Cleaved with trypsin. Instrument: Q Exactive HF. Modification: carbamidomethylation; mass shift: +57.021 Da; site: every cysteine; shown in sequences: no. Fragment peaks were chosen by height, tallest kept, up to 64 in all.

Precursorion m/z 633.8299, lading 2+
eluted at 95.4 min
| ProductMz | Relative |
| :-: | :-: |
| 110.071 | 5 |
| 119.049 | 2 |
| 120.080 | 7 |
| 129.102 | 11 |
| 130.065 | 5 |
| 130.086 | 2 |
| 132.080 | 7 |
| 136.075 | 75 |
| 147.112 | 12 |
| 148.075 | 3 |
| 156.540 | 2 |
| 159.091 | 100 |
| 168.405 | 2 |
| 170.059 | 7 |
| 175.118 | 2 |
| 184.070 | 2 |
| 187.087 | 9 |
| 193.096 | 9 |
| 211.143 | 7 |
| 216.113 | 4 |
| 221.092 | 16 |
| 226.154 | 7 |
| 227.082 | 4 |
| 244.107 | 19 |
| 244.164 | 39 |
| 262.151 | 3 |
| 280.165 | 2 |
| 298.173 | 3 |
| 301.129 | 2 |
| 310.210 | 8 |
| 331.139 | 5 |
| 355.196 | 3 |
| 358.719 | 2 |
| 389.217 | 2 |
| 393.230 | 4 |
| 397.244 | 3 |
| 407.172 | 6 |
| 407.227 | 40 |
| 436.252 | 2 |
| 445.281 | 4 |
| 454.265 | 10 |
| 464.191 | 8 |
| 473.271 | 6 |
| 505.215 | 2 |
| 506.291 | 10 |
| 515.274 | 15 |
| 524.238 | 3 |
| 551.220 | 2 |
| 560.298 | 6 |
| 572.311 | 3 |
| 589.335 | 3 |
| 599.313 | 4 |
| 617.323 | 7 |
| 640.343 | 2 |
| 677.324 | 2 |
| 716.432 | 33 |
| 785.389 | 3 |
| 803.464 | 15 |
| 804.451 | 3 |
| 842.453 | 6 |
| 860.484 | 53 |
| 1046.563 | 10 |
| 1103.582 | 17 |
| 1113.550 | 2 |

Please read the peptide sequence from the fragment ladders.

At charge 2+, a precursor m/z of 633.8299 gives a neutral mass of 1265.645 Da.

Start at 19.018 (water plus a proton) and follow the y series from the C-terminus:
y1 147.112: +128.094 = K
y2 244.164: +97.052 = P
y3 407.227: +163.063 = Y
y4 506.291: +99.064 = V
y6 716.432: +210.141 = a gap that fits L/I + P (order open)
y7 803.464: +87.032 = S
y8 860.484: +57.020 = G
y9 1046.563: +186.079 = W
y10 1103.582: +57.019 = G
Subtracting the last y ion from MH+: 163.07 = Y

Beginning at a proton (1.007), read the b ions from the N-terminus:
b2 221.092: +220.085 = a gap that fits G + Y (order open)
b3 407.172: +186.080 = W
b4 464.191: +57.019 = G
b5 551.220: +87.029 = S

These steps get as far as YGWGS[210.141 Da]VYPK, leaving the gaps open.

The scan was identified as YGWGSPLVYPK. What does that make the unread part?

210.141 = PL (calculated 210.137)
Whole peptide: calculated 1265.644 Da, measured 1265.645.

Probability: 99%
Fragment annotation: 129.102 (y1-H2O); 130.086 (y1-NH3); 136.075 (imm Y); 147.112 (y1); 159.091 (imm W); 193.096 (a2); 211.143 (internal PL); 216.113 (internal GW-CO); 221.092 (b2); 226.154 (y2-H2O); 244.107 (internal GW); 244.164 (y2); 280.165 (internal SPL-H2O); 298.173 (internal SPL); 301.129 (internal GWG); 310.210 (internal PLV); 331.139 (internal WGS); 355.196 (internal GSPL); 358.719 (y6++); 389.217 (y3-H2O); 393.230 (y7-H2O++); 397.244 (internal SPLV); 407.172 (b3); 407.227 (y3); 464.191 (b4); 473.271 (internal PLVY); 506.291 (y4); 515.274 (y9-NH3++); 551.220 (b5); 716.432 (y6); 803.464 (y7); 860.484 (y8); 1046.563 (y9); 1103.582 (y10)